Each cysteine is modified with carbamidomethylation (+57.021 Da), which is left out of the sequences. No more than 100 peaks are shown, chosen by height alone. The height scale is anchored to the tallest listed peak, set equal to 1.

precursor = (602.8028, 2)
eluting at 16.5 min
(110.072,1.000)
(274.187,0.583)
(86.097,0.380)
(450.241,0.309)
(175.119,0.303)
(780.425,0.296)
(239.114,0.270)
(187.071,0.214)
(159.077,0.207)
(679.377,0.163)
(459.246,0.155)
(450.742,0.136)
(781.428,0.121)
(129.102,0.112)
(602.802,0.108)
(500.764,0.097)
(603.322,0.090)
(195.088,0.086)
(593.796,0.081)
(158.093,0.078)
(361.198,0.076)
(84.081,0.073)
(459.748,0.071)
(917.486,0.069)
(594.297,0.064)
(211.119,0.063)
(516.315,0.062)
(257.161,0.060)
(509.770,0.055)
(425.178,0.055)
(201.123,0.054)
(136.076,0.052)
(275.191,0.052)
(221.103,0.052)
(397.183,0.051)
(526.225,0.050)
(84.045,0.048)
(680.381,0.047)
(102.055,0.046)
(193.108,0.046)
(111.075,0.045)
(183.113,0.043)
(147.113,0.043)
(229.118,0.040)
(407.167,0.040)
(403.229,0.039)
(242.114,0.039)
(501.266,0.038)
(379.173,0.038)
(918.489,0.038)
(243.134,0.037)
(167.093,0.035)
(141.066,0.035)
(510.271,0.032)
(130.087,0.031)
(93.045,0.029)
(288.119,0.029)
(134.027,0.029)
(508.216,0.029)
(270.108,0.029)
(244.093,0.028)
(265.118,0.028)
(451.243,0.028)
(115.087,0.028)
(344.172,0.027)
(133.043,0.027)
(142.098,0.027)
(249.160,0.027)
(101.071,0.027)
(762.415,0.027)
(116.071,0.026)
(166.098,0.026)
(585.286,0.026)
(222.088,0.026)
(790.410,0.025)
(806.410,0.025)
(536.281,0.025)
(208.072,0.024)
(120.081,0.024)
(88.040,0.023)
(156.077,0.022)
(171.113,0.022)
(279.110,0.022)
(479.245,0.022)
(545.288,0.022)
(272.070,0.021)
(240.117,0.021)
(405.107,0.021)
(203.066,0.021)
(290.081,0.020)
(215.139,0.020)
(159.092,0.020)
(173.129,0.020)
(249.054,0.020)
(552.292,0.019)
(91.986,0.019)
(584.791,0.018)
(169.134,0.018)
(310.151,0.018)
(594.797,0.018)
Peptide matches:
  DATHTYLEVR (firm)
Modifications: none; Precursor mass error: +2.2 ppm; Explained intensity: 80%; Bonds covered: 9 of 9; Observed mass: 1203.591 Da; Residues the ladder does not order: none
Peak annotations: 175.119 = y1, 274.187 = y2, 403.229 = y3, 516.315 = y4, 679.377 = y5, 780.425 = y6, 917.486 = y7, 459.246 = y7²⁺, 509.770 = y8²⁺, 545.288 = y9²⁺, 187.071 = b2, 288.119 = b3, 425.178 = b4, 526.225 = b5, 158.093 = y1-NH3, 257.161 = y2-NH3, 762.415 = y6-H2O, 450.241 = y7-H2O²⁺, 500.764 = y8-H2O²⁺, 536.281 = y9-H2O²⁺, 270.108 = b3-H2O, 407.167 = b4-H2O, 508.216 = b5-H2O, 88.040 = a1, 159.077 = a2, 397.183 = a4, 593.796 = precursor-H2O²⁺, 602.802 = precursor²⁺, 201.123 = internal-EV-CO, 211.119 = internal-TH-CO, 215.139 = internal-LE-CO, 221.103 = internal-TH-H2O, 229.118 = internal-EV, 239.114 = internal-TH, 243.134 = internal-LE, 265.118 = internal-TY, 310.151 = internal-ATH, 84.045 = immonium E-H2O, 86.097 = immonium L/I, 102.055 = immonium E, 110.072 = immonium H, 136.076 = immonium Y, 111.075 = immonium H 13C, 240.117 = internal-TH 13C, 275.191 = y2 13C, 450.742 = y7-H2O²⁺ 13C, 451.243 = y7-H2O²⁺ 13C2, 459.748 = y7²⁺ 13C, 501.266 = y8-H2O²⁺ 13C, 510.271 = y8²⁺ 13C, 594.297 = precursor-H2O²⁺ 13C, 594.797 = precursor-H2O²⁺ 13C2, 680.381 = y5 13C, 781.428 = y6 13C, 918.489 = y7 13C

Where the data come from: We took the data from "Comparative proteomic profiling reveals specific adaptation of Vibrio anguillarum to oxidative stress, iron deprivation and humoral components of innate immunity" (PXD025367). Experimental condition: organism: Vibrio anguillarum. Cleavage enzyme: trypsin. MS instrument: Q Exactive | fragmentation: HCD.